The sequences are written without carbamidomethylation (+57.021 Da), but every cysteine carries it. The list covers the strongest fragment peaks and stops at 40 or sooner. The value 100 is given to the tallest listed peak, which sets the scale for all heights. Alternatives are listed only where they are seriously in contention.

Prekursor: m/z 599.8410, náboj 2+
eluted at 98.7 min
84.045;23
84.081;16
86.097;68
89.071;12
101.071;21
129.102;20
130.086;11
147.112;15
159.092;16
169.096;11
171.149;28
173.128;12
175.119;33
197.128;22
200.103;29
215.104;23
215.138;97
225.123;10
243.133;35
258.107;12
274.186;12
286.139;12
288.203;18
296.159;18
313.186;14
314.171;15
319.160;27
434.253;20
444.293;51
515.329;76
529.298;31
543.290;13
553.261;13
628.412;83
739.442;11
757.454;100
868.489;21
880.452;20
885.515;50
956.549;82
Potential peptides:
1. ELAQELAGVIR: near certain, 99%
Modified residues: none; Backbone bonds with an ion: 8 of 10; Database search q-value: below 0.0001; Observed mass: 1197.667 Da
Peak labels:
ion	m/z
immonium E-H2O	84.045
immonium L/I	86.097
immonium Q	101.071
y1	175.119
int. AQ	200.103
a2	215.138
b2-H2O	225.123
b2	243.133
int. QE	258.107
y2	288.203
b3-H2O	296.159
int. LAQ	313.186
b3	314.171
y8-H2O²⁺	434.253
y4	444.293
y5	515.329
b5-H2O	553.261
y6	628.412
y7-H2O	739.442
y7	757.454
y8-NH3	868.489
y8	885.515
y9	956.549

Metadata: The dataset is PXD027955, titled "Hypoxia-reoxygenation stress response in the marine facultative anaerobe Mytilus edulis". The specimen is from Mytilus edulis. Conditions of this sample: material: digestive gland mitochondria; extract: phosphoprotein enrichment; treatment: normoxic control. The enzyme used for digestion was trypsin. Spectra from Q Exactive.